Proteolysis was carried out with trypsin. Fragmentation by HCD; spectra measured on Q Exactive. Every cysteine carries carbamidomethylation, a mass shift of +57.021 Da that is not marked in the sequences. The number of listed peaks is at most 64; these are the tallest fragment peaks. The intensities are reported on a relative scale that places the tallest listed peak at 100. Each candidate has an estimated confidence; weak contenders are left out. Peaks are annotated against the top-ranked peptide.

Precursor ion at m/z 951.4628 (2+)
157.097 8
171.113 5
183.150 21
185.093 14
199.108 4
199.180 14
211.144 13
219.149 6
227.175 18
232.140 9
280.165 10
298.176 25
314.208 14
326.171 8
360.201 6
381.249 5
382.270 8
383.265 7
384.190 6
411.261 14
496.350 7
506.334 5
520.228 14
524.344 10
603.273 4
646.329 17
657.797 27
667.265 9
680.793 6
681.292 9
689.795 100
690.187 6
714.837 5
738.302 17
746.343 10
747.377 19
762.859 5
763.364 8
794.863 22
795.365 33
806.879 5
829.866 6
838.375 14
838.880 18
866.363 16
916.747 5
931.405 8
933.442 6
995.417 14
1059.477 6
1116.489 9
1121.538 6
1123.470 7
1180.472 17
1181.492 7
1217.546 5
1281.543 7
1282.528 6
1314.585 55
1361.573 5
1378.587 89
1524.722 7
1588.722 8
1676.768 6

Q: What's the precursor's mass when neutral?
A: M = (m/z − 1.00728) × 2 = 1900.911 Da.

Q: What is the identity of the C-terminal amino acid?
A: Arginine, i.e. R.

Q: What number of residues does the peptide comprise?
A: 17 amino acid residues.

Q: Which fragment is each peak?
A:
232.140  y2 +GR
360.201  y3 +Q
520.228  y4 +C
667.265  y5 +M[Oxidation]
738.302  y6 +A
866.363  y7 +Q
1123.470  y9 +QE
1180.472  y10 +G
1281.543  y11 +T
1378.587  y12 +P
689.795  y12^2
746.343  y13^2 +L
1588.722  y14 +P
794.863  y14^2
838.375  y15^2 +S
227.175  b2 +IL
314.208  b3 +S
411.261  b4 +P
524.344  b5 +L
931.405  y8-CH4SO
1116.489  y10-CH4SO
1314.585  y12-CH4SO
1361.573  y12-NH3
657.797  y12-CH4SO^2
680.793  y12-H2O^2
829.866  y15-NH3^2
506.334  b5-H2O
1524.722  b14-H2O
199.180  a2
383.265  a4
496.350  a5
157.097  internal SP-CO
171.113  internal PT-CO
183.150  internal PL-CO
185.093  internal SP
199.108  internal PT
211.144  internal PL
280.165  internal LSP-H2O
298.176  internal LSP
384.190  internal PTGQ
681.292  y12-H2O^2 isotope
795.365  y14^2 isotope
838.880  y15^2 isotope

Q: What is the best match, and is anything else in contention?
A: ILSPLPTGQEQAM[Oxidation]CQGR
How sure: 99%

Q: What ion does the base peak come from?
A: m/z 689.795 is due to y12^2, that is, the last 12 residues (PTGQEQAMCQGR), charge 2+.

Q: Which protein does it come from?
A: Late embryogenesis abundant (LEA) protein-like protein (At5g60530, A0A654GCX5, Arabidopsis thaliana), residues 140 to 156 (not unique: other genes encoding it, 3).